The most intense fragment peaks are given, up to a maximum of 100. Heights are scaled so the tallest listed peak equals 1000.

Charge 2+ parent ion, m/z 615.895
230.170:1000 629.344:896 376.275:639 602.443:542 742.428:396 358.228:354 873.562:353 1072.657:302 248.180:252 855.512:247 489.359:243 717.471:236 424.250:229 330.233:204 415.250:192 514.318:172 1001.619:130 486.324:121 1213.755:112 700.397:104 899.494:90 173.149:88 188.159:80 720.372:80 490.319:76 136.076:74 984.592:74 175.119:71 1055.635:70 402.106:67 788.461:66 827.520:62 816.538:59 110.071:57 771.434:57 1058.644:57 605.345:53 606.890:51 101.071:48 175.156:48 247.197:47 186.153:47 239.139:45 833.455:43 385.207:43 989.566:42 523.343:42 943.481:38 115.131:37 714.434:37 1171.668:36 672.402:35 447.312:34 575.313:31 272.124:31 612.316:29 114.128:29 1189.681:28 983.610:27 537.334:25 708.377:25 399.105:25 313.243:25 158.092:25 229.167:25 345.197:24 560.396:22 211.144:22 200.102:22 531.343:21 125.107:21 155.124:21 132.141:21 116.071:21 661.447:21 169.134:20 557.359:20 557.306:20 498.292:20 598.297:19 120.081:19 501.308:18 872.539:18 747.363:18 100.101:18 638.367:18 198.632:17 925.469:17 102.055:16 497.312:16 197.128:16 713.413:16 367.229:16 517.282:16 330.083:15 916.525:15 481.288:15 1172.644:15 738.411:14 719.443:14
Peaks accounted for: y1 +K[+229.1629] (376.275), y2 +I (489.359), y3 +L (602.443), y4 +D (717.471), y5 +V (816.538), y6 +G (873.562), b1 +[+229.1629]-Q (358.228), b2 +G (415.250), b3 +V (514.318), b4 +D (629.344), b5 +L (742.428), b6 +I (855.512), b4-NH3 (612.316), a1 (330.233), a3 (486.324), a5 (714.434), a6 (827.520), p-H2O^2 (606.890), internal-GVD (272.124), internal-GVDL (385.207), immonium Q (101.071), intact tag (230.170)
Match: [+229.1629]-QGVDLIK[+229.1629]
How sure: 99%
Modifications: a TMT 6/10/11-plex tag on the N-terminus and a TMT 6/10/11-plex tag on K7; Elemental formula: C50[13C]8H101N11[15N]2O15; Explained intensity: 62%; Neutral mass: 1229.775 Da

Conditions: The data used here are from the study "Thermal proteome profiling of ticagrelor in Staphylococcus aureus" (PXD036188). The sample derives from Staphylococcus aureus. Recorded for this sample: tmt mix: ticagrelor doses and temperatures (2D thermal proteome profiling). Protease: trypsin. The data come from Q Exactive.